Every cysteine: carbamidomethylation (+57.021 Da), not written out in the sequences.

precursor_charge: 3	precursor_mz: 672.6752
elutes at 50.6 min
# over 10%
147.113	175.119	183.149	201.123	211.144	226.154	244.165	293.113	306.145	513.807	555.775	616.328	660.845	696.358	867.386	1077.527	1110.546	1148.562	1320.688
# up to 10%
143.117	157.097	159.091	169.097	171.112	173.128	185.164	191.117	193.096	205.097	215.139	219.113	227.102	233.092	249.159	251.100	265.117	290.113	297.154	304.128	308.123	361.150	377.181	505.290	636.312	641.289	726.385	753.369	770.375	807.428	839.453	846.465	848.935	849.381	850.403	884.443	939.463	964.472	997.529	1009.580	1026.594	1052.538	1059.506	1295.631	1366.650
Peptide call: VGYSAFAPLPESFYKDPK (very high)
Modifications: none
Formula: C97H138N20O27
Theoretical neutral mass: 2015.0040 Da
Mass error: -0.1 ppm
Share of listed intensity explained: 42%
Bonds covered: 9 of 17
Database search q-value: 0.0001
Precursor neutral mass: 2015.004 Da
Residues the ladder does not order: V1-G2, S4-F6, P8-L9, P10-E11, S12-F13, Y14-D16
Peak labels: 147.113 y_1; 157.097 b_2; 226.154 y_2-H2O; 244.165 y_2; 290.113 GYS-H2O internal; 306.145 SAF internal; 308.123 GYS internal; 377.181 SAFA internal; 555.775 y_9^2+; 660.845 y_11^2+; 696.358 y_12^2+; 848.935 y_15^2+; 884.443 y_7; 1110.546 y_9; 1320.688 y_11; 1366.650 b_13

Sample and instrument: Proteins were proteolysed with trypsin.